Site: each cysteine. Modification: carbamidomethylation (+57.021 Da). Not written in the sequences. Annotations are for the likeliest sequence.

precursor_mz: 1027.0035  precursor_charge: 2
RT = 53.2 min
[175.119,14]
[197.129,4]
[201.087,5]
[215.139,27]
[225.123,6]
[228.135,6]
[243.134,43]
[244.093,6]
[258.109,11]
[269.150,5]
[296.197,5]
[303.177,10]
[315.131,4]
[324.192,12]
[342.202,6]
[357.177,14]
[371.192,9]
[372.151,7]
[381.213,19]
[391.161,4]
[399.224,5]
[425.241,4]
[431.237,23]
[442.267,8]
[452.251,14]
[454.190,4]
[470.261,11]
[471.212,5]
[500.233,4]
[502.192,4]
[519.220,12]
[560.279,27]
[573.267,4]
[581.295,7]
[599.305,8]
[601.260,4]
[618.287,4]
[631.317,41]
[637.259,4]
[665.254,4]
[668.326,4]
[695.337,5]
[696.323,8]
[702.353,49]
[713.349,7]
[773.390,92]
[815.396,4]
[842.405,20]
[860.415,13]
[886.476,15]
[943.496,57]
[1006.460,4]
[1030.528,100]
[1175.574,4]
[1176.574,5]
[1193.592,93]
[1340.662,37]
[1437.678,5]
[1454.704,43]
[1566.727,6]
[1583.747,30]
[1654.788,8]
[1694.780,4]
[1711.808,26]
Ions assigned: 175.12 is y1 | 303.18 is y2 | 431.24 is y3 | 560.28 is y4 | 631.32 is y5 | 702.35 is y6 | 773.39 is y7 | 886.48 is y8 | 943.50 is y9 | 1030.53 is y10 | 1193.59 is y11 | 1340.66 is y12 | 1454.70 is y13 | 1583.75 is y14 | 1654.79 is y15 | 1711.81 is y16 | 243.13 is b2 | 342.20 is b3 | 399.22 is b4 | 470.26 is b5 | 599.31 is b6 | 713.35 is b7 | 860.42 is b8 | 1175.57 is y11-H2O | 1176.57 is y11-NH3 | 1437.68 is y13-NH3 | 1566.73 is y14-NH3 | 1694.78 is y16-NH3 | 225.12 is b2-H2O | 324.19 is b3-H2O | 381.21 is b4-H2O | 452.25 is b5-H2O | 581.30 is b6-H2O | 695.34 is b7-H2O | 696.32 is b7-NH3 | 842.41 is b8-H2O | 1006.46 is b9-NH3 | 215.14 is a2 | 442.27 is a5 | 201.09 is int(AE) | 228.14 is int(VGA) | 244.09 is int(EN) | 258.11 is int(EQ) | 315.13 is int(AEN) | 357.18 is int(VGAE) | 372.15 is int(GAEN) | 391.16 is int(ENF)
Candidate: ELVGAENFYSGIAAAEQQR
Probability: 0.99
Other possibilities: n/a
Formula: C89H137N25O31
Monoisotopic mass: 2051.9912 Da
Intensity explained: 92%
Bond coverage: 17 of 18
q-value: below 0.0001
Protein's organism: Photorhabdus laumondii
Observed mass: 2051.992 Da

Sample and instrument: Sample: Photorhabdus laumondii. Peptides were produced with trypsin as the protease. Measured on Q Exactive.